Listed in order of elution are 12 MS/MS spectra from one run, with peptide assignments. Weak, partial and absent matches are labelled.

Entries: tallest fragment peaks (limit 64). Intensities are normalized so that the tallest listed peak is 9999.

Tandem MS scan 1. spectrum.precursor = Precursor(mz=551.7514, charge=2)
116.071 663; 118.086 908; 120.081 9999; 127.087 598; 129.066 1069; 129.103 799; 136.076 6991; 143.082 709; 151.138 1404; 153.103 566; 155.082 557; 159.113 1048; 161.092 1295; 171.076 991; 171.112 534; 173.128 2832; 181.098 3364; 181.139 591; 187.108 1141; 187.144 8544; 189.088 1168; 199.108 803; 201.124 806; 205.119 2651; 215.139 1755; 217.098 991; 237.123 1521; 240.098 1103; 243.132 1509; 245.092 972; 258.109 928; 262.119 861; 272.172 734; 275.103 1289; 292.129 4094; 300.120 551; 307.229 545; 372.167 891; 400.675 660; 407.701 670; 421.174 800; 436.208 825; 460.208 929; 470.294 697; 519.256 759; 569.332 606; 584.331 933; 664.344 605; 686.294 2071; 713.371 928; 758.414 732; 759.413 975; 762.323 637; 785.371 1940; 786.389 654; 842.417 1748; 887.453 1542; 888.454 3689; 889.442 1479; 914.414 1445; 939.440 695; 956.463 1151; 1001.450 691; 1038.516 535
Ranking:
* TSEVNC[+125.0477]YR[+6.0201] (prob. 90%)
Protein's organism: Homo sapiens
Measured neutral mass: 1101.488 Da
Peak identities:
ion	m/z
Imm-Y	136.076
y(5)	785.371
y(6)	914.414
a(2)	161.092
b(2)	189.088
b(2)-H2O	171.076
y(7)	1001.450
y(1)	181.139
b(3)-H2O	300.120

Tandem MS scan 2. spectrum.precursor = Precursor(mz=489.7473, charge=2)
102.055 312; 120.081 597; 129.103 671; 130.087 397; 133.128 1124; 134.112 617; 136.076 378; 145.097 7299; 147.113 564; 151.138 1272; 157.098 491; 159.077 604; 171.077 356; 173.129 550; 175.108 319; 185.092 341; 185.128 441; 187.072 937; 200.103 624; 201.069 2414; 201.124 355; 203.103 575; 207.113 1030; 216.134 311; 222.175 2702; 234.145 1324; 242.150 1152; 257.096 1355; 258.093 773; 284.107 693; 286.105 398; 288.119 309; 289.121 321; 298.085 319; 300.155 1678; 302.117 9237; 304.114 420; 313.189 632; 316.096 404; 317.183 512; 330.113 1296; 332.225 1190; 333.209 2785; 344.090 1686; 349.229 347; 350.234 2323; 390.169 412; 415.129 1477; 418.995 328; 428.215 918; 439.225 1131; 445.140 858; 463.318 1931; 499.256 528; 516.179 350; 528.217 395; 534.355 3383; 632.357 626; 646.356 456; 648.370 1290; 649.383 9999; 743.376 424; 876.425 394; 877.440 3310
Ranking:
* TC[+125.0477]DALQAK[+4.0251] (prob. 90%)
Protein's organism: Homo sapiens
Measured neutral mass: 977.480 Da
Peak identities:
ion	m/z
y(6)	649.383
a(2)	302.117
y(5)	534.355
y(7)	877.440
y(3)-NH3	333.209
y(2)	222.175
y(3)	350.234
y(4)	463.318
int C[+125.0477]D	344.090
int DAL	300.155
int C[+125.0477]DA	415.129
b(2)	330.113
y(1)	151.138
y(3)-H2O	332.225
int LQ	242.150
y(7)²⁺	439.225
y(1)-H2O	133.128
int DA	187.072
int DALQ	428.215
b(3)	445.140
int ALQ	313.189
y(6)-NH3	632.357
int QA	200.103
y(1)-NH3	134.112
int DA-CO	159.077
int AL	185.128
int C[+125.0477]D-CO	316.096
int C[+125.0477]DAL	528.217
b(4)	516.179

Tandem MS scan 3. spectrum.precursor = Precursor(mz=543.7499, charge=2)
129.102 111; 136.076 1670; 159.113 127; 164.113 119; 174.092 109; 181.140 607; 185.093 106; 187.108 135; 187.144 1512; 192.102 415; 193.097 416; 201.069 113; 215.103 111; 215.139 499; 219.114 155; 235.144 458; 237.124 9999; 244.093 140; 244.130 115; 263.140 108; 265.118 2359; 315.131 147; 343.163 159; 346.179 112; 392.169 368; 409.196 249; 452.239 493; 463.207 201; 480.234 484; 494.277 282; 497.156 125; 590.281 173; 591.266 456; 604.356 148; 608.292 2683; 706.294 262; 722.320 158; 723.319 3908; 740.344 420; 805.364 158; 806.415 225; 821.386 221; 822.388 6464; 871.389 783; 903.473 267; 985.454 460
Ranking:
* TYVDQAC[+125.0477]R[+6.0201] (prob. 90%)
Measured neutral mass: 1085.485 Da
Peak identities:
ion	m/z
a(2)	237.124
y(6)	822.388
y(5)	723.319
y(4)	608.292
b(2)	265.118
Imm-Y	136.076
y(1)	181.140
y(3)	480.234
y(7)	985.454
int YV-CO	235.144
y(4)-NH3	591.266
y(2)-NH3	392.169
y(5)-NH3	706.294
y(2)	409.196
y(3)-NH3	463.207
y(4)-H2O	590.281
int VDQ	343.163
y(6)-NH3	805.364
int DQA	315.131
int DQ	244.093
int VD-CO	187.108
y(1)-NH3	164.113
b(3)-H2O	346.179
int VD	215.103
int YV	263.140

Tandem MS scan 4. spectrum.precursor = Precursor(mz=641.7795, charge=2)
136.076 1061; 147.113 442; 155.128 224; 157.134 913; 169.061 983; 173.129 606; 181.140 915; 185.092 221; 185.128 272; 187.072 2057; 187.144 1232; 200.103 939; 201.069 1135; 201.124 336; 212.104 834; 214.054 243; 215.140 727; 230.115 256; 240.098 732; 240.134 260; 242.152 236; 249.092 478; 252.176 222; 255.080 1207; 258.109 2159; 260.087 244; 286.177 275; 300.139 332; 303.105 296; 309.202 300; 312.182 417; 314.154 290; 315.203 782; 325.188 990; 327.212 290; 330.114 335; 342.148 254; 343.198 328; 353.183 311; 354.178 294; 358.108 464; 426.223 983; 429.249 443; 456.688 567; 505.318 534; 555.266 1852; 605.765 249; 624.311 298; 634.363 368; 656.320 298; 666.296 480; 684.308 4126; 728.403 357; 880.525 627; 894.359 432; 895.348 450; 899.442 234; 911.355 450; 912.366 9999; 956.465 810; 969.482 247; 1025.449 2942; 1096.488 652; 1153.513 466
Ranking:
* EGALC[+125.0477]EENMR[+6.0201] (prob. 90%)
Protein's organism: Homo sapiens
Measured neutral mass: 1281.544 Da
Peak identities:
ion	m/z
y(6)	912.366
y(5)	684.308
y(7)	1025.449
b(3)	258.109
b(2)	187.072
y(4)	555.266
b(2)-H2O	169.061
y(3)	426.223
y(1)	181.140
int AL-CO	157.134
b(3)-H2O	240.098
y(8)	1096.488
y(6)²⁺	456.688
y(5)-H2O	666.296
y(9)	1153.513
int C[+125.0477]E	358.108
y(6)-NH3	895.348
y(6)-H2O	894.359
y(2)	312.182
int C[+125.0477]E-CO	330.114
b(4)-H2O	353.183
int LC[+125.0477]-CO	314.154
int AL	185.128
a(3)	230.115
int LC[+125.0477]	342.148
int GAL	242.152

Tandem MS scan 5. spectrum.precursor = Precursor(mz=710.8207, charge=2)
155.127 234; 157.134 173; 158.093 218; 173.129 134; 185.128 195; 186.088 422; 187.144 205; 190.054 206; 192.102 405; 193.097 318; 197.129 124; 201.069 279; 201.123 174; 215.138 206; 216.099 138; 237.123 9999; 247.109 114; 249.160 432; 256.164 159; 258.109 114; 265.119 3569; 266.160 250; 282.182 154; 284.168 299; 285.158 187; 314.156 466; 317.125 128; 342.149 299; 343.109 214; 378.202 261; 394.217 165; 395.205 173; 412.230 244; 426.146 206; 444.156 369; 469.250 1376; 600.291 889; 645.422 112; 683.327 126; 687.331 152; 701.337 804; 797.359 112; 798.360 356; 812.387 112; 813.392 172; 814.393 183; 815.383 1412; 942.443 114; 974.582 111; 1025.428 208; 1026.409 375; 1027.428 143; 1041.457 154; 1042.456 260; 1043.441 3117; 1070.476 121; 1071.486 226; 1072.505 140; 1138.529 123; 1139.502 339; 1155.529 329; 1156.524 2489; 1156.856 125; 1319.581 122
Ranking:
* TYLC[+125.0477]NTMGQEK[+8.0142] (prob. 90%)
Protein's organism: Homo sapiens
Measured neutral mass: 1419.627 Da
Peak identities:
ion	m/z
a(2)	237.123
b(2)	265.119
y(8)	1043.441
y(9)	1156.524
y(7)	815.383
y(4)	469.250
y(5)	600.291
y(6)	701.337
int LC[+125.0477]-CO	314.156
int GQ	186.088
y(8)-NH3	1026.409
int C[+125.0477]NT	444.156
y(7)-NH3	798.360
y(9)-NH3	1139.502
int LC[+125.0477]	342.149
y(2)	284.168
b(3)	378.202
y(2)-H2O	266.160
y(3)	412.230
y(1)	155.127
int GQ-CO	158.093
int C[+125.0477]N	343.109
y(8)-H2O	1025.428
int C[+125.0477]NT-H2O	426.146
y(3)-NH3	395.205
y(3)-H2O	394.217
int NT	216.099
y(6)-H2O	683.327
y(10)	1319.581
b(2)-H2O	247.109
int QE	258.109

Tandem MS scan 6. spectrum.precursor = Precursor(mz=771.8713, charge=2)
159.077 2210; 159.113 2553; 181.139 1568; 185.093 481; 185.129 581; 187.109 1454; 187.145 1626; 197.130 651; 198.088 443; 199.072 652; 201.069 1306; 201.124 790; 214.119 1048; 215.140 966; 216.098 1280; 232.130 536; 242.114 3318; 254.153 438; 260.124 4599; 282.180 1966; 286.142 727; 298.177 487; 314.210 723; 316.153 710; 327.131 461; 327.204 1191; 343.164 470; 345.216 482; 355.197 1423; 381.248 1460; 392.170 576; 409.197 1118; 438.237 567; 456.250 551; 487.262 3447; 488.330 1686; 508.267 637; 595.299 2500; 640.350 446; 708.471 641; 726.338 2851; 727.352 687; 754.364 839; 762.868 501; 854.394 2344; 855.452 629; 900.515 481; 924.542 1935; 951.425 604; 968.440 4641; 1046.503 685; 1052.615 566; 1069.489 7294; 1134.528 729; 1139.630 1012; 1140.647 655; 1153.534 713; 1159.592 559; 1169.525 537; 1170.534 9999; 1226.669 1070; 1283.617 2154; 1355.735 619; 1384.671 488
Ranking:
* TGTLTTNQMSVC[+125.0477]R[+6.0201] (prob. 90%)
Measured neutral mass: 1541.728 Da
Peak identities:
ion	m/z
y(9)	1170.534
y(8)	1069.489
y(7)	968.440
b(3)	260.124
b(3)-H2O	242.114
y(5)	726.338
int SV-CO	159.113
y(4)	595.299
y(6)	854.394
b(2)	159.077
y(10)	1283.617
int TL-CO	187.145
y(1)	181.139
int SV	187.109
b(4)-H2O	355.197
int TN	216.098
y(2)	409.197
int TL	215.140
int TL-H2O	197.130
y(3)	508.267
y(2)-NH3	392.170
b(5)-H2O	456.250
a(3)	232.130
p-H2O²⁺	762.868
y(11)	1384.671
int TN-H2O	198.088

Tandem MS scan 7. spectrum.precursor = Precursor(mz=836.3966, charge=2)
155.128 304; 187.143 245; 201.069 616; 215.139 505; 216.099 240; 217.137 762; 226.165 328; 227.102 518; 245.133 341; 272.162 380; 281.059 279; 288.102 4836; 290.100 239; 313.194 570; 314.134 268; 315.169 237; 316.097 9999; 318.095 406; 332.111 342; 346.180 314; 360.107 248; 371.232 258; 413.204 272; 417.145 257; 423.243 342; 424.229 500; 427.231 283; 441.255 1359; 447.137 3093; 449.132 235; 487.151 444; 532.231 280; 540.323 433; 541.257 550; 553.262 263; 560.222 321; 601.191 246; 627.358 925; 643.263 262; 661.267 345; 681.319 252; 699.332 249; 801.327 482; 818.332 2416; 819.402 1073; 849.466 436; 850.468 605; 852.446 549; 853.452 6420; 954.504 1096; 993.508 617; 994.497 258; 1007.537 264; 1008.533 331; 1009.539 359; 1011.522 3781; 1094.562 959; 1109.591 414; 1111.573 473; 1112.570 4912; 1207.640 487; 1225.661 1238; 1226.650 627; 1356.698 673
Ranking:
* SC[+125.0477]MLTGTPESVQSAK[+8.0142] (prob. 90%)
Protein's organism: Homo sapiens
Measured neutral mass: 1670.779 Da
Peak identities:
ion	m/z
b(2)	316.097
y(8)	853.452
y(11)	1112.570
a(2)	288.102
y(10)	1011.522
b(3)	447.137
y(4)	441.255
y(12)	1225.661
y(9)	954.504
y(11)-H2O	1094.562
y(6)	627.358
int ML-CO	217.137
y(13)	1356.698
y(10)-H2O	993.508
y(3)	313.194
int PE	227.102
int LT	215.139
y(4)-NH3	424.229
y(12)-H2O	1207.640
b(7)-H2O	801.327
y(5)	540.323
int LTG	272.162
b(5)	661.267
y(4)-H2O	423.243
int C[+125.0477]M-CO	332.111
int ML	245.133
y(2)	226.165
b(4)	560.222
int MLT	346.180
y(1)	155.128
y(8)²⁺	427.231
int PESV	413.204
int PES	314.134
b(5)-H2O	643.263
y(10)-NH3	994.497
int C[+125.0477]M	360.107
int LT-CO	187.143
int QS	216.099
int SVQ	315.169

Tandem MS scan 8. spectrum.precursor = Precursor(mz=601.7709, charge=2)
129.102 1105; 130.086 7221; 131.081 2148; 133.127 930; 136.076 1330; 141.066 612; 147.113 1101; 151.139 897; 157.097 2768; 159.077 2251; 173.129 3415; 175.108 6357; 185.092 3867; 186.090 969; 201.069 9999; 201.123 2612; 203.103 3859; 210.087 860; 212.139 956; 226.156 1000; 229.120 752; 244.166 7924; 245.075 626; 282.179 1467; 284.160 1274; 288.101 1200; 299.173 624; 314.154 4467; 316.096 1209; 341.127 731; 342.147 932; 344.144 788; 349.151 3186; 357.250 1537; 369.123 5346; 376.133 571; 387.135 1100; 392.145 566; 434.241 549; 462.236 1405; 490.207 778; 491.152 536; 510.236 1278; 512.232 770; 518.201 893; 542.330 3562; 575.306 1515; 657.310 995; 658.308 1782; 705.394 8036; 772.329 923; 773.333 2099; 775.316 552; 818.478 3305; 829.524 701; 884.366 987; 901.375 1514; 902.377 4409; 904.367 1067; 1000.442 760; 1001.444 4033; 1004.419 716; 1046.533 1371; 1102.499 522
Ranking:
* TTVEDFC[+125.0477]MK[+4.0251] (prob. 90%)
Protein's organism: Homo sapiens
Measured neutral mass: 1201.527 Da
Peak identities:
ion	m/z
a(2)	175.108
b(2)-H2O	185.092
b(2)	203.103
y(6)	901.375
y(2)	282.179
y(3)	510.236
b(3)-H2O	284.160
y(4)	657.310
y(1)-H2O	133.127
y(5)	772.329
y(1)	151.139
y(7)	1000.442

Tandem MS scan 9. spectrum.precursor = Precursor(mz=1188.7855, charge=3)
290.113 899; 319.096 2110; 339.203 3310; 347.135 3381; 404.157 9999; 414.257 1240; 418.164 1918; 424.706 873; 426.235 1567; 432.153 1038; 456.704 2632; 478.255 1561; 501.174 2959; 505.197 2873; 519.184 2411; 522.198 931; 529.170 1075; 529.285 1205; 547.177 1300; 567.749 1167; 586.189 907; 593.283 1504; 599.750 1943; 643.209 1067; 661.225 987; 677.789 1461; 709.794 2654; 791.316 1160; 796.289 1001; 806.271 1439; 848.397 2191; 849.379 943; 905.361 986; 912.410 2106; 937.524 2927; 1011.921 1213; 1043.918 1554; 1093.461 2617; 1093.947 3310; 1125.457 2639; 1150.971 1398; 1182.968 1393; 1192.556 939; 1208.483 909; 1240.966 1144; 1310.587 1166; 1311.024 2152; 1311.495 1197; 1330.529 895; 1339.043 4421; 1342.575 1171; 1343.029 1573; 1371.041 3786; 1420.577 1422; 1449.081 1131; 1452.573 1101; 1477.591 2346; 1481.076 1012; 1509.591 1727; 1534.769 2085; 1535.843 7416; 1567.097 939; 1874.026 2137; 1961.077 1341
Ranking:
* GGD(-18.01)GYDGGYGGFDDYGGYNNYGYGNDGFDDRM(+15.99)R (prob. 35%)
Measured neutral mass: 3563.335 Da
Peak identities:
ion	m/z
a(5)	404.157
y(24)-CH4SO²⁺	1339.043
y(24)²⁺	1371.041
y(12)²⁺	709.794
y(19)²⁺	1125.457
y(7)²⁺	456.704
y(19)-CH4SO²⁺	1093.461
a(6)	519.184
y(27)-CH4SO²⁺	1477.591
y(7)-CH4SO	848.397
y(7)	912.410
y(10)²⁺	599.750
y(27)²⁺	1509.591
y(3)	478.255
y(18)²⁺	1043.918
y(4)	593.283
y(12)-CH4SO²⁺	677.789
b(9)-H2O	806.271
y(25)-CH4SO²⁺	1420.577
y(20)-CH4SO²⁺	1150.971
y(20)²⁺	1182.968
b(6)	547.177
y(3)-CH4SO	414.257
y(18)-CH4SO²⁺	1011.921
y(4)-CH4SO	529.285
y(10)-CH4SO²⁺	567.749
y(13)²⁺	791.316
y(26)-CH4SO²⁺	1449.081
y(25)²⁺	1452.573
b(6)-H2O	529.170
b(8)-H2O	643.209
b(5)	432.153
y(26)²⁺	1481.076
b(8)	661.225
y(15)²⁺	905.361
y(28)²⁺	1567.097
b(7)-H2O	586.189
y(7)-CH4SO²⁺	424.706

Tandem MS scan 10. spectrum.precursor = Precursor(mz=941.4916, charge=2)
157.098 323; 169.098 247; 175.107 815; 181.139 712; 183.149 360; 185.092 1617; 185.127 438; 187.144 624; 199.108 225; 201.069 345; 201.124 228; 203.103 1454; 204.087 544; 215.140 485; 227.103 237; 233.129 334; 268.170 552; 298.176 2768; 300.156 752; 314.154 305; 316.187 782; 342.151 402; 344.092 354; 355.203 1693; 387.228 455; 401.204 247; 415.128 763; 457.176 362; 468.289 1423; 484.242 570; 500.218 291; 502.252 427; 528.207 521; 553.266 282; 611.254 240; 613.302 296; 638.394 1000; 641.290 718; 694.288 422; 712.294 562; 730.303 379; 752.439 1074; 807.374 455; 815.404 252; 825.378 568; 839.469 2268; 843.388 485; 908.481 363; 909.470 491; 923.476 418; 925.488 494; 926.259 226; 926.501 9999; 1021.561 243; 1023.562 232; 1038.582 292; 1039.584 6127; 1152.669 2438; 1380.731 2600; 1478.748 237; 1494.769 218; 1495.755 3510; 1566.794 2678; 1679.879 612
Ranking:
* TTLADC[+125.0477]LISSNGIISSR[+6.0201] (prob. 90%)
Protein's organism: Homo sapiens
Measured neutral mass: 1880.969 Da
Peak identities:
ion	m/z
y(9)	926.501
y(10)	1039.584
y(13)	1495.755
b(3)-H2O	298.176
y(14)	1566.794
y(12)	1380.731
y(11)	1152.669
y(8)	839.469
y(3)	355.203
b(2)-H2O	185.092
b(2)	203.103
y(4)	468.289
y(7)	752.439
y(6)	638.394
a(2)	175.107
b(3)	316.187
int ADC[+125.0477]	415.128
int LAD	300.156
y(1)	181.139
int TL-CO	187.144
y(15)	1679.879
b(5)-H2O	484.242
b(7)-H2O	825.378
b(6)-H2O	712.294
y(2)	268.170
y(9)-NH3	909.470
int TL	215.140
b(7)	843.388
b(4)	387.228
int LA	185.127
b(5)	502.252
int C[+125.0477]L	342.151
b(6)	730.303
int DC[+125.0477]L	457.176
int DC[+125.0477]	344.092
int C[+125.0477]L-CO	314.154
int TLAD	401.204
int IS	201.124

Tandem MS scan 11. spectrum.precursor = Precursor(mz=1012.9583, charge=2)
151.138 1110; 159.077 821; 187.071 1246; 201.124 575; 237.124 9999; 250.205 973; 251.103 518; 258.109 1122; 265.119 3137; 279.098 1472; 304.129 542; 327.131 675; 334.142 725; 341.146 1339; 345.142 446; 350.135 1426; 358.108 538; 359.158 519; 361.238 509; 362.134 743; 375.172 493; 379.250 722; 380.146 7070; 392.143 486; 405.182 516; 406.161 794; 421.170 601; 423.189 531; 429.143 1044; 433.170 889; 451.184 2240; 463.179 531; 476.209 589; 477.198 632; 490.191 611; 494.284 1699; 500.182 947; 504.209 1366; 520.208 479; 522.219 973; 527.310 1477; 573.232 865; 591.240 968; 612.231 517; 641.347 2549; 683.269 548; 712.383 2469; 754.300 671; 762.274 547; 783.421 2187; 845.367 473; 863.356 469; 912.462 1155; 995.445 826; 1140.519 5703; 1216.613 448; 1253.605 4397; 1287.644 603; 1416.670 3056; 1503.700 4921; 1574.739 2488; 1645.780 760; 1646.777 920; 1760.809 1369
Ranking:
* TYDAASYIC[+125.0477]EAAFDEVK[+4.0251] (prob. 90%)
Protein's organism: Homo sapiens
Measured neutral mass: 2023.902 Da
Peak identities:
ion	m/z
a(2)	237.124
b(3)	380.146
y(9)	1140.519
y(12)	1503.700
y(10)	1253.605
b(2)	265.119
y(11)	1416.670
y(5)	641.347
y(13)	1574.739
y(6)	712.383
b(4)	451.184
y(7)	783.421
int YD	279.098
int YDA	350.135
y(15)	1760.809
b(5)-H2O	504.209
int DA	187.071
y(8)	912.462
int DAA	258.109
y(1)	151.138
int C[+125.0477]EA	429.143
y(2)	250.205
b(5)	522.219
b(6)-H2O	591.240
int C[+125.0477]EAA	500.182
y(14)+i	1646.777
b(4)-H2O	433.170
int AS	159.077
y(14)	1645.780
b(3)-H2O	362.134
int AFD	334.142
y(3)	379.250
b(7)-H2O	754.300
int YDAA	421.170
int C[+125.0477]E	358.108
a(4)	423.189
int SY	251.103
y(3)-H2O	361.238
int DAAS	345.142

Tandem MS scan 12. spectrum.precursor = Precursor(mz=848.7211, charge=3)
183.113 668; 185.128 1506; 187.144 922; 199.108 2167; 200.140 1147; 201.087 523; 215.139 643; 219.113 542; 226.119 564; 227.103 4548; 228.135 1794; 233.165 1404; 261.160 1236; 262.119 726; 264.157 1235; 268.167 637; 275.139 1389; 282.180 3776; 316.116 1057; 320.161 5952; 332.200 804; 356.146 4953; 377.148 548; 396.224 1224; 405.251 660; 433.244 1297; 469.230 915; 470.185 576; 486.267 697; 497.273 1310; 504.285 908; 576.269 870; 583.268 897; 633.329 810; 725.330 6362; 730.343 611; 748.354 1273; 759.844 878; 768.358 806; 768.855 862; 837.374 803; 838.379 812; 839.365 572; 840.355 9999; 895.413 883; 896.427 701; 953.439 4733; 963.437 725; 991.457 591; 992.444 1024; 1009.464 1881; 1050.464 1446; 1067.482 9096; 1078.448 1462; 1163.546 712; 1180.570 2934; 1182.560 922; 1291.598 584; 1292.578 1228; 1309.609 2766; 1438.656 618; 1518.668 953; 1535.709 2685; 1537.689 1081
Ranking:
* TAFLAEDFNPEEINLDC[+125.0477]TNPR[+10.0083] (prob. 90%)
Protein's organism: Homo sapiens
Measured neutral mass: 2543.141 Da
Peak identities:
ion	m/z
y(6)	840.355
y(8)	1067.482
y(5)	725.330
b(3)	320.161
int PEE	356.146
y(7)	953.439
int PE	227.103
y(2)	282.180
y(9)	1180.570
y(10)	1309.609
y(12)	1535.709
int PE-CO	199.108
b(9)	1009.464
int IN	228.135
y(1)	185.128
y(8)-NH3	1050.464
int FL-CO	233.165
y(4)	497.273
b(4)	433.244
b(7)	748.354
int FL	261.160
y(10)-NH3	1292.578
y(3)	396.224
int IN-CO	200.140
int AED	316.116
b(9)-NH3	992.444
y(12)-NH3	1518.668
int PEEI	469.230
b(5)	504.285
y(12)-NH3²⁺	759.844
y(12)²⁺+i	768.855
b(6)	633.329
y(12)²⁺	768.358
int AFL	332.200
int FN	262.119
y(9)-NH3	1163.546
b(5)-H2O	486.267
a(4)	405.251
y(11)	1438.656
b(7)-H2O	730.343
b(9)-H2O	991.457
y(10)-H2O	1291.598
int DFN	377.148
int AF	219.113
int AE	201.087

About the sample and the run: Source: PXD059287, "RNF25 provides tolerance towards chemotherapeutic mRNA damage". The sample was obtained from Homo sapiens. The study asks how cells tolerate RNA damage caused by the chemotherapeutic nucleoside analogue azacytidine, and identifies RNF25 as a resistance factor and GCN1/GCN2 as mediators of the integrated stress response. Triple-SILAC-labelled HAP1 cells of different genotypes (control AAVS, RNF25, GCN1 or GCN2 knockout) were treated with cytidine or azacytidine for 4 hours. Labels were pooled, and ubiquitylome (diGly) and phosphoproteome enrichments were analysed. SILAC HAP1 lysates (RIPA, 500 mM NaCl, sonication) pooled 1:1:1, acetone precipitated, trypsin digested; diGly antibody or TiO2 enrichment, SCX fractionation, StageTips; nanoLC C18 55 cm, DDA top15 HCD on Orbitrap. Conditions of this sample: strain: HAP1; material: cells; dose: 5 µM; time: 4 hours; extract: diGly (ubiquitin remnant) peptide enrichment. Digestion was done with trypsin. Instrument used: Q Exactive Plus. Fragmentation used: HCD.